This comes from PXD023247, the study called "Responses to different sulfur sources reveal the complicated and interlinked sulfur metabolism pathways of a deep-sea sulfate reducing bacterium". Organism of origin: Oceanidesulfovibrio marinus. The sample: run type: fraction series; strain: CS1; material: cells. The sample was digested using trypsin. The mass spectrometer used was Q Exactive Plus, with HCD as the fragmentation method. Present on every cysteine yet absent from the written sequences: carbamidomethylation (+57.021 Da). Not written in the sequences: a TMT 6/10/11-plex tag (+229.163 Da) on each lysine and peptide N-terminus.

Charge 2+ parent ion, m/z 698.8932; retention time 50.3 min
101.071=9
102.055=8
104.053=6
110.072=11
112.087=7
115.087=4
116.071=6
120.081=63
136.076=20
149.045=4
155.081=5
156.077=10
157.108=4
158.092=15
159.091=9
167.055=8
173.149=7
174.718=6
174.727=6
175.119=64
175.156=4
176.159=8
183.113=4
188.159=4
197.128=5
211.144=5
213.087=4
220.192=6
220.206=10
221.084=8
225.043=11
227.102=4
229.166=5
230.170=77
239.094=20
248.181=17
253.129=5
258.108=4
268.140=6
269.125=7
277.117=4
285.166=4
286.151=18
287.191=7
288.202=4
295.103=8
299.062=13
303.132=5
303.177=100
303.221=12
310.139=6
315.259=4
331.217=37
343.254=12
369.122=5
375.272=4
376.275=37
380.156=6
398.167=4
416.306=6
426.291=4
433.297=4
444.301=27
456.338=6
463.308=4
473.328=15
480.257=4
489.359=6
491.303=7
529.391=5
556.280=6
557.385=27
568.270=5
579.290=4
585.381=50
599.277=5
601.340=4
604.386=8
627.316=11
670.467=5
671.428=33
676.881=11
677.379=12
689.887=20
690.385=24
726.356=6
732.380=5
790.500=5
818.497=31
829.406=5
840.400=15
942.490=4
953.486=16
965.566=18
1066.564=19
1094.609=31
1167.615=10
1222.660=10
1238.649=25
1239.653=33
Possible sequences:
* TLINFFEQR, probability 0.99
Precursor error: +0.4 ppm
Bonds covered: 8 of 8
Neutral mass: 1395.772 Da
Fragment ions: y2 = 303.18; tag ion = 230.17; y1 = 175.12; imm(F) = 120.08; b1 = 331.22; b4 = 671.43; b7 = 1094.61; b5 = 818.50; b3 = 557.39; b2 = 444.30; parent-17^2 = 690.39; parent-18^2 = 689.89; y8 = 1066.56; b6 = 965.57; y2-17 = 286.15; y7 = 953.49; y6 = 840.40; y1-17 = 158.09; a1 = 303.22; b8 = 1222.66; imm(Q) = 101.07; imm(E) = 102.06; imm(R-17) = 112.09; y5 = 726.36; a2 = 416.31; a3 = 529.39; a5 = 790.50; internal EQ = 258.11; y4 = 579.29; y1-18 = 157.11; b2-18 = 426.29; internal FE = 277.12; y2-18 = 285.17